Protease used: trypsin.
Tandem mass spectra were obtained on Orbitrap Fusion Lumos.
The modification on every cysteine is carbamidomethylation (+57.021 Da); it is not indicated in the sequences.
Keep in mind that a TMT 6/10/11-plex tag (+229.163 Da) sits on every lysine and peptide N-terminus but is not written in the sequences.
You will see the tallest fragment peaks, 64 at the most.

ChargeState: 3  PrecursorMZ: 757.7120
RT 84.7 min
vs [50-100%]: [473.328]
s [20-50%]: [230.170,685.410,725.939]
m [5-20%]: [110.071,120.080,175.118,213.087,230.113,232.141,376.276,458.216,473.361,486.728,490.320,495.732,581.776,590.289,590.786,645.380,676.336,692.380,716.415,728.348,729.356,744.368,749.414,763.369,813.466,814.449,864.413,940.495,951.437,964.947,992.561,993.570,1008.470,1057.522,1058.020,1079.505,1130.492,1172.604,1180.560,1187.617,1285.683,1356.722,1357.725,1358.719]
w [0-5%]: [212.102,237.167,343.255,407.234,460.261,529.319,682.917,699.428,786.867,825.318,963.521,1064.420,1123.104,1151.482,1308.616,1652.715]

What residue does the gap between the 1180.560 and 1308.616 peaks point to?
They sit 128.056 apart, and that matches glutamine (Q) (residue mass 128.059).

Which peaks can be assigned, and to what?
ion	m/z
immonium F	120.080
int(GAT-H2O)	212.102
int(GAT)	230.113
tag ion	230.170
y2^2	237.167
y1	376.276
b2	460.261
y2	473.328
b4	676.336
y4	685.410
b5	763.369
b6	864.413
y6	963.521
b8	1008.470
b9	1079.505
b10	1180.560
b11	1308.616

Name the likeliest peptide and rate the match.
{"TESESTSGATQFMPDPK": "almost certain, 99%"}